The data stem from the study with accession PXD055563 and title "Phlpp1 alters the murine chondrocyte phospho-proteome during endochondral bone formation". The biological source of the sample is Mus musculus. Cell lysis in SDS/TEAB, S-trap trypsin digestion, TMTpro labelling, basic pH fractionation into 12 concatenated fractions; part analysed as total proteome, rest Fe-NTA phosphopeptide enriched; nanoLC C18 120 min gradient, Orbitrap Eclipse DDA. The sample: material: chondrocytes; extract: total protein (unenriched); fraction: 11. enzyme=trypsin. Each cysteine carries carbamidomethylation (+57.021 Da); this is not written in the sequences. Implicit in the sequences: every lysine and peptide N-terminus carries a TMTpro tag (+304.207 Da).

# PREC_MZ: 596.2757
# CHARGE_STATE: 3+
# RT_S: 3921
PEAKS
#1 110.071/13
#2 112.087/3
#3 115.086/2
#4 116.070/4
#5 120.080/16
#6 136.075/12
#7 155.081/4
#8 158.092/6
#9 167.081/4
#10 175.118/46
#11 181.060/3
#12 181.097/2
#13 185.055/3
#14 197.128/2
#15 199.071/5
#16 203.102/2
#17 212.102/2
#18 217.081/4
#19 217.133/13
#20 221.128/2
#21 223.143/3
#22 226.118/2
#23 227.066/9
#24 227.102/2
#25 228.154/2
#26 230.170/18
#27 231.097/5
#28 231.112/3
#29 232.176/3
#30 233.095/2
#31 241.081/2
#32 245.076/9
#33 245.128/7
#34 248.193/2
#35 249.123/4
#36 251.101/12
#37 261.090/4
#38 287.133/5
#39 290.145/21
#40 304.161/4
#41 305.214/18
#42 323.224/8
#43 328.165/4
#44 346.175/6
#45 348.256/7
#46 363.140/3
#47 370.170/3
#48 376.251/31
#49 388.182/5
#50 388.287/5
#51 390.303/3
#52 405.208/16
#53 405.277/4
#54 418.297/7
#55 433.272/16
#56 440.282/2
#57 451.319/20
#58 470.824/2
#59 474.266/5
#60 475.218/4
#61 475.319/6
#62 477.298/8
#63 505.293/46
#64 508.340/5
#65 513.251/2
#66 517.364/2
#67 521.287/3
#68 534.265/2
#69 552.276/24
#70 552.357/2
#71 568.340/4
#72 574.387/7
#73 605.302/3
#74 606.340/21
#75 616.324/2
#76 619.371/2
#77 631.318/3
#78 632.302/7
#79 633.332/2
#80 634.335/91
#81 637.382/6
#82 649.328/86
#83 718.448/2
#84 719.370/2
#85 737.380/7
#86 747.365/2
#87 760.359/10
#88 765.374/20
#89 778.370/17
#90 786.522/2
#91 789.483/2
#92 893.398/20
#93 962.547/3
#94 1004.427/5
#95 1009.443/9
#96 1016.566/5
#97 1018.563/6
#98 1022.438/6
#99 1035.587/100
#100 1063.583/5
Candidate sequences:
1. AEEMEDEPFTER, near certain, 99%
Calculated monoisotopic mass: 1785.8052 Da
Mass error: +0.0 ppm
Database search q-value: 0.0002
Source protein: Thyroid hormone receptor-associated protein 3 (Thrap3, Q569Z6)
Position in protein: 482-493
Taxon: Mus musculus
Residues whose order the peaks leave open: none
Matched peaks:
- imm R-NH3, 112.087
- imm F, 120.080
- y1-NH3, 158.092
- y1, 175.118
- internal-TE-CO, 203.102
- internal-ED-CO, 217.081
- internal-PF-CO, 217.133
- internal-FT-CO, 221.128
- internal-ED-H2O, 227.066
- internal-EP, 227.102
- internal-TE, 231.097
- internal-FT-H2O, 231.112
- internal-EM-CO, 233.095
- internal-ED, 245.076
- internal-PF, 245.128
- internal-FT, 249.123
- internal-EM, 261.090
- y2-NH3, 287.133
- y2, 304.161
- tag ion, 305.214
- internal-PFT-H2O, 328.165
- internal-PFT, 346.175
- a1, 348.256
- b1, 376.251
- y3-NH3, 388.182
- y3, 405.208
- internal-EPFT, 475.218
- a2, 477.298
- b2, 505.293
- y4-H2O, 534.265
- y4, 552.276
- a3, 606.340
- b3-H2O, 616.324
- y5-H2O, 631.318
- y5-NH3, 632.302
- b3, 634.335
- y5, 649.328
- a4, 737.380
- b4-H2O, 747.365
- y6-H2O, 760.359
- b4, 765.374
- y6, 778.370
- y7, 893.398
- y8-H2O, 1004.427
- b6, 1009.443
- y8, 1022.438